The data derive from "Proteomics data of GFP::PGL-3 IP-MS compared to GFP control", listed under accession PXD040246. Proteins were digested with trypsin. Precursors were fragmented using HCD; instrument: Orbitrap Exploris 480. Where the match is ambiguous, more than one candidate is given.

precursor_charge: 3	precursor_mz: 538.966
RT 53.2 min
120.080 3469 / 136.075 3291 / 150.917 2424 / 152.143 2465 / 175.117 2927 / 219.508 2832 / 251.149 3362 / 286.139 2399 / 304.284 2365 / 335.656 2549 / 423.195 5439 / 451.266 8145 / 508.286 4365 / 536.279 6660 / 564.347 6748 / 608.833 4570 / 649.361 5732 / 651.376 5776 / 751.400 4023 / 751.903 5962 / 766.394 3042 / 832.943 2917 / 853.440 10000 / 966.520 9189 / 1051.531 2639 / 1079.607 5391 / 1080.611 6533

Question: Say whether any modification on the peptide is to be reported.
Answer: No, nothing to report.

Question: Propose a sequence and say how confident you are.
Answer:
  LGDLHLLSDSLYIR (99%)

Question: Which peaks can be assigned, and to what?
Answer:
136.075  immonium Y
175.117  y1
251.149  LH internal
286.139  b3
423.195  GDLH internal
451.266  y3
508.286  a5
536.279  b5
564.347  y4
608.833  y10²⁺
649.361  b6
651.376  y5
751.400  y13²⁺
751.903  y13²⁺ M+1
766.394  y6
853.440  y7
966.520  y8
1051.531  b10
1079.607  y9
1080.611  y9 M+1

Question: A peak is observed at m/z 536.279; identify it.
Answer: The peak at m/z 536.279 comes from b5, that is, the first 5 residues (LGDLH), charge 1+.